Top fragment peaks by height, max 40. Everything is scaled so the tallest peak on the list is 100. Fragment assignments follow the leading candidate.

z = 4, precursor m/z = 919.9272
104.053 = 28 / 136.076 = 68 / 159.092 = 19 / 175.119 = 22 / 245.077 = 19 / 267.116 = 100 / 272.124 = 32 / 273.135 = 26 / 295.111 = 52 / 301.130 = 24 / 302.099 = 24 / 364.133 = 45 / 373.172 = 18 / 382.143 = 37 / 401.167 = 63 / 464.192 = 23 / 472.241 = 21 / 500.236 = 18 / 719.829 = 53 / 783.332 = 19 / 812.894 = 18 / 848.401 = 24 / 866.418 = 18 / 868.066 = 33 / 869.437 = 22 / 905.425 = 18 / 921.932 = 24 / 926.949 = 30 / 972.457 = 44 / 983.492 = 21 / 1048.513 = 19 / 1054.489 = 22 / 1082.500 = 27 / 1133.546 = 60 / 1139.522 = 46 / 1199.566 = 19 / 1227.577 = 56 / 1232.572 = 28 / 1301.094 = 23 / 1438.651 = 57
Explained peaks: 866.418: y7; 812.894: y13++; 869.437: y14++ +L; 926.949: y15++ +D; 983.492: y16++ +I; 1133.546: y19++ +GNE; 1227.577: y21++ +GM; 1301.094: y22++ +M(+15.99); 905.425: y23+++ +L; 272.124: b3 +VGD; 401.167: b4 +E; 500.236: b5 +V; 848.401: y7-H2O; 783.332: b7-NH3; 373.172: a4; 472.241: a5; 245.077: internal DE; 273.135: internal NW-CO; 301.130: internal NW; 302.099: internal GDE; 464.192: internal NWY; 104.053: imm. M; 136.076: imm. Y; 159.092: imm. W
First choice: VGDEVNWYLM(+15.99)GMGNEIDLHTVHFHGHSFQYK [probable]; else VGDEVNWYLMGM(+15.99)GNEIDLHTVHFHGHSFQYK [unlikely]
Modifications: oxidation on M10; Calculated monoisotopic mass: 3675.6664 Da; Intensity explained: 52%; Protein's organism: Homo sapiens; Precursor neutral mass: 3675.680 Da; Stretches of unproven order: V1-D3, N6-Y8, G11-M12, G13-E15, H19-H24, G25-K31

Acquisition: The sample was sourced from Homo sapiens. Experimental condition: material: blood plasma. Note that fragmentation was by HCD.